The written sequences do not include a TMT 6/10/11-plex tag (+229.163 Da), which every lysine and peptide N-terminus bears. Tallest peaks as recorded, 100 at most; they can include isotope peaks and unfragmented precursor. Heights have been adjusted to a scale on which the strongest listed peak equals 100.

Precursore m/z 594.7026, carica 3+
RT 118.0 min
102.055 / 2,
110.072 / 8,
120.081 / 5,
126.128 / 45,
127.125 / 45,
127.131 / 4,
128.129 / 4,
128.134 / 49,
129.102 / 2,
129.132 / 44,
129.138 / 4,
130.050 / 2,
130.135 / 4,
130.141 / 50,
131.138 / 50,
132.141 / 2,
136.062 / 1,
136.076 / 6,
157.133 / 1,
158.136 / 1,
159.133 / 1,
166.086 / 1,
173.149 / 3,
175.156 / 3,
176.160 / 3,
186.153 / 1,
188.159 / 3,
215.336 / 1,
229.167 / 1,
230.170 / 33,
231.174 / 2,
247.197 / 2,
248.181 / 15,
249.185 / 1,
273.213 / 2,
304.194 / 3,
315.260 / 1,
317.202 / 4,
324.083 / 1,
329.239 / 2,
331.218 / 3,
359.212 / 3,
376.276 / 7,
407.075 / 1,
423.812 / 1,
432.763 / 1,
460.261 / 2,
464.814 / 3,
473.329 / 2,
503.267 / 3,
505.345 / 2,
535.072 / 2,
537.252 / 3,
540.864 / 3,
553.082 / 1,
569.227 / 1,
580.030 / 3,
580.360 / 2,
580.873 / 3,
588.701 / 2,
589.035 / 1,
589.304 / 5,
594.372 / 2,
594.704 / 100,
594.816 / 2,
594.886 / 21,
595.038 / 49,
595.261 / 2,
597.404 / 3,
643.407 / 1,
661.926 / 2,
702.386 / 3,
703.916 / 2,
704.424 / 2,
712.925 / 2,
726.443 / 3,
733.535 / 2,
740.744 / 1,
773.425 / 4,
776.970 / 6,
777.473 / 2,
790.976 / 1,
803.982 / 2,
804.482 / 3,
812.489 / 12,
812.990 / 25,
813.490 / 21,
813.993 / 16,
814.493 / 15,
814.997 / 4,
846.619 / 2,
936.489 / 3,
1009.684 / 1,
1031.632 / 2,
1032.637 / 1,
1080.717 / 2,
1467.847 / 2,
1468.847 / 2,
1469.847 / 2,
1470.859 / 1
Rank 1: TEELAYLKK (99%)
Modifications: only the fixed ones
Theoretical neutral mass: 1781.0907 Da
Precursor error: -2.7 ppm
Explained intensity: 69%
Bonds covered: 8 of 8
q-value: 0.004
Protein match: Keratin, type I cytoskeletal 10 (KRT10, P13645)
Position in protein: 277-285
Protein's organism: Homo sapiens
Observed mass: 1781.086 Da
Specificity: one end was not made by the enzyme
Fragment ions: 376.28 y_1 +K; 733.54 y_2 +K; 846.62 y_3 +L; 423.81 y_3++; 1009.68 y_4 +Y; 505.35 y_4++; 1080.72 y_5 +A; 540.86 y_5++; 597.40 y_6++ +L; 661.93 y_7++ +E; 726.44 y_8++ +E; 331.22 b_1 +T; 460.26 b_2 +E; 589.30 b_3 +E; 702.39 b_4 +L; 773.43 b_5 +A; 936.49 b_6 +Y; 703.92 b_8++ +LK; 588.70 parent-H2O+++; 594.70 parent+++; 102.06 E immonium; 136.08 Y immonium; 230.17 cleaved tag; 126.13 reporter ion; 127.13 reporter ion; 127.13 reporter ion; 128.13 reporter ion; 128.13 reporter ion; 129.13 reporter ion; 129.14 reporter ion; 130.14 reporter ion; 130.14 reporter ion; 131.14 reporter ion; 132.14 reporter ion 13C; 231.17 cleaved tag 13C; 589.04 parent-H2O+++ 13C; 595.04 parent+++ 13C; 704.42 b_8++ 13C

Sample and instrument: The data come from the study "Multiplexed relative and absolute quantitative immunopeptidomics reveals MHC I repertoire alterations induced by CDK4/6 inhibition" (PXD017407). Sample species: Homo sapiens. The digesting enzyme was trypsin. Mass spectrometer: Q Exactive HF. Fragmentation method: HCD.